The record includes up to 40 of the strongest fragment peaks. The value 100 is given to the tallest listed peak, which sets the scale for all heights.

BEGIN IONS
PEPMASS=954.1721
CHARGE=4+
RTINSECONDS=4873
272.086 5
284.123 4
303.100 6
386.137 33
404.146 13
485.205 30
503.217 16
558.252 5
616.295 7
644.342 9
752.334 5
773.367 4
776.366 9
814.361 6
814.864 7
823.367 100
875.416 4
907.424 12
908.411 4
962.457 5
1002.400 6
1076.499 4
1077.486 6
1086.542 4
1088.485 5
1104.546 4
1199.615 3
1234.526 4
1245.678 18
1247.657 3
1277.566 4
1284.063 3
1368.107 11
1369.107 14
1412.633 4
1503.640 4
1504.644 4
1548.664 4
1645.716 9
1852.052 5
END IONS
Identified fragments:
303.100,b2
386.137,b3-18
404.146,b3
485.205,b4-18
503.217,b4
616.295,b5
752.334,y13(2+)
776.366,y6
823.367,y21(3+)
875.416,y7
962.457,y8
1076.499,y9
1234.526,y21(2+)
1277.566,y11
1284.063,y22(2+)
1368.107,y24(2+)
1503.640,y27-18(2+)
Match: (+42.01)-METVISSDSSPAVENEHPQETPESNNSVYTSFMK
Confidence in the match: fairly high, 90%
Close rivals: none in contention
Mods: acetylation on the N-terminus; Monoisotopic mass: 3812.6669 Da; Mass error: -2.0 ppm; Matched intensity: 64%; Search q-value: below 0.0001; Protein's organism: Homo sapiens; Measured neutral mass: 3812.659 Da; Residues whose order the peaks leave open: M1-E2, S6-S10, P11-A12, E14-T21, P22-E23, S24-N25, Y29-K34

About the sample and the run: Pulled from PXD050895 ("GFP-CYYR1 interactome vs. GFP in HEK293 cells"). The sample comes from Homo sapiens. Conditions of this sample: strain: HEK293; material: cell lysate; extract: GFP-Trap affinity pull-down. Protein cleavage by trypsin. Acquired on Q Exactive HF-X with HCD.